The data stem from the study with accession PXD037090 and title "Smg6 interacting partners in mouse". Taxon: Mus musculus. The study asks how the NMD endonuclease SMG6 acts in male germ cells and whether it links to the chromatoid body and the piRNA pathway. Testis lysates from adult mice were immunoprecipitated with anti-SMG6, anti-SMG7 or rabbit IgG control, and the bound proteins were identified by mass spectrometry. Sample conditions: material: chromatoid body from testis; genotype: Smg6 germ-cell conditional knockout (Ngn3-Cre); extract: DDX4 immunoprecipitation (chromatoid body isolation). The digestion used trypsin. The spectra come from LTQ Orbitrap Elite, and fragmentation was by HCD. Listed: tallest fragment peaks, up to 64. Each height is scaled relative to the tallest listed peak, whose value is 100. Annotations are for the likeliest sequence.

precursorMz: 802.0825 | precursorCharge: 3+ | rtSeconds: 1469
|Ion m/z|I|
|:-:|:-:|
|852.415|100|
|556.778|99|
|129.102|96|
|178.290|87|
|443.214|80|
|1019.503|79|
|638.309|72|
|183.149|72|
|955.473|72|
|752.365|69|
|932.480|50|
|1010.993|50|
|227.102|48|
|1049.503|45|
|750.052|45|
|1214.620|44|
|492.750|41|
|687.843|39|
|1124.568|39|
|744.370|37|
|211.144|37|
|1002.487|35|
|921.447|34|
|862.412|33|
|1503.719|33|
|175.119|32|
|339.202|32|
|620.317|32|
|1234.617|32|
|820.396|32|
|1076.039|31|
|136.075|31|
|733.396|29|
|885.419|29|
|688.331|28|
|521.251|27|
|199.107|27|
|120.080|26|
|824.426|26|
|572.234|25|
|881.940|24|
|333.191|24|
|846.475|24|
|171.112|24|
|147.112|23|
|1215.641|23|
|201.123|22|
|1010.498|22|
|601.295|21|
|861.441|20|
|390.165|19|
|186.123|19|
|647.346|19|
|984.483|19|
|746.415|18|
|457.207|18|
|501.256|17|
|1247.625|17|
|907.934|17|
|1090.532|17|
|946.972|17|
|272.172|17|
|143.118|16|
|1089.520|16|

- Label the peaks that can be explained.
  175.119 -> y1 +R | 820.396 -> y7 | 921.447 -> y8 +T | 1049.503 -> y9 +Q | 1234.617 -> y11 +GK | 824.426 -> y15 2+ | 881.940 -> y16 2+ +D | 955.473 -> y17 2+ +F | 1019.503 -> y18 2+ +Q | 1076.039 -> y19 2+ +L | 1124.568 -> y20 2+ +P | 750.052 -> y20 3+ | 1010.498 -> y18-H2O 2+ | 1010.993 -> y18-NH3 2+ | 733.396 -> b14-H2O 2+ | 129.102 -> a2 | 339.202 -> internal-PLQ | 601.295 -> internal-PLQFD | 120.080 -> imm. F

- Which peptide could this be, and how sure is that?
  GVPLQFDINSVGKQTGMTLNER
Certainty: 99%